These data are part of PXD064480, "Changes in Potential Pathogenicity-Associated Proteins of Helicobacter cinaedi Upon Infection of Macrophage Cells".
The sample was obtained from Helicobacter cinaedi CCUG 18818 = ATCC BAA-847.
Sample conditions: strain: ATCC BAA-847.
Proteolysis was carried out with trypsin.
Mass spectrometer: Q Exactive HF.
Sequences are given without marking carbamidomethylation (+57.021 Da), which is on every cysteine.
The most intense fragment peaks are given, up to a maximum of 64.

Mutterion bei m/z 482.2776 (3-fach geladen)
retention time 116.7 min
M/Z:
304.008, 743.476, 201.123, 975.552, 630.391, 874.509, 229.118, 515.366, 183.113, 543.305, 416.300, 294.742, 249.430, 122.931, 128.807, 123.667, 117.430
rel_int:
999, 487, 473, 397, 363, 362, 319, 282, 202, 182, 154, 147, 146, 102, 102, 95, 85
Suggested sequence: LDIQTMLDVLRK
Posterior probability: 99%
Modified residues: none
Chemical formula: C63H113N17O19S
Mass error: -0.7 ppm
Explained intensity: 54%
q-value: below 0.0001
Protein match: Phosphomethylpyrimidine synthase (thiC, A0AAI8MNZ5)
Location: 156-167
Taxon: Helicobacter cinaedi
Measured neutral mass: 1443.811 Da
Identified fragments: 416.300: y3 | 515.366: y4 | 630.391: y5 | 743.476: y6 | 874.509: y7 | 229.118: b2 | 543.305: y9-H2O²⁺ | 201.123: a2